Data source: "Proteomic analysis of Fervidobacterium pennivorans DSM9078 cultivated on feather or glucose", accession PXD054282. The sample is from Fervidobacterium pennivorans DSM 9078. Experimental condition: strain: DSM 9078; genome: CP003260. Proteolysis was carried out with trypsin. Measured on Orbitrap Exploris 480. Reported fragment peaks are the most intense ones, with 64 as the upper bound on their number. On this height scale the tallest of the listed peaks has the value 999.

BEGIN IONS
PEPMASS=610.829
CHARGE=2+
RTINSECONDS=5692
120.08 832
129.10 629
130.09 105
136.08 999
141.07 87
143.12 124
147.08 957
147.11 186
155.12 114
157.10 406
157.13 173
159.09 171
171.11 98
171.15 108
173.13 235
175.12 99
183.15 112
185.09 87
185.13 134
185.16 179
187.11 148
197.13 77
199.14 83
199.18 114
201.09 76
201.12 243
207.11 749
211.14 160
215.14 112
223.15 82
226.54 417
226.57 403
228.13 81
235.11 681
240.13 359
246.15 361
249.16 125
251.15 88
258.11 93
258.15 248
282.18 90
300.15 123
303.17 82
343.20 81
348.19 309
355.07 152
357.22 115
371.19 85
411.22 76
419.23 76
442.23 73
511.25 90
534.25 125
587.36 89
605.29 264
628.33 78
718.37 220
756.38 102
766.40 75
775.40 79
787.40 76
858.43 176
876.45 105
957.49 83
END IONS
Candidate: AYLADAIGTVVGA
Confidence: 0.99
Modified residues: none; Chemical formula: C55H89N13O18; Theoretical neutral mass: 1219.6449 Da; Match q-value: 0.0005; From protein: Permease (Ferpe_0594, H9UB31); Position in protein: 304-316; Observed mass: 1219.643 Da; Specificity: one end was not made by the enzyme; Order not fixed by the main ion series: A1-Y2, G12-A13
Peak assignments:
| m/z | ion |
|---|---|
| 136.08 | immonium Y |
| 147.08 | y2 |
| 207.11 | a2 |
| 235.11 | b2 |
| 246.15 | y3 |
| 240.13 | internal GTV-H2O |
| 348.19 | b3 |
| 605.29 | b6 |
| 258.15 | internal GTV |
| 718.37 | b7 |
| 858.43 | b9-H2O |
| 534.25 | b5 |
| 300.15 | internal LAD |
| 357.22 | internal GTVV |
| 876.45 | b9 |
| 258.11 | internal ADA |
| 957.49 | b10-H2O |
| 228.13 | y3-H2O |
| 343.20 | internal AIGT |
| 775.40 | b8 |
| 419.23 | b4 |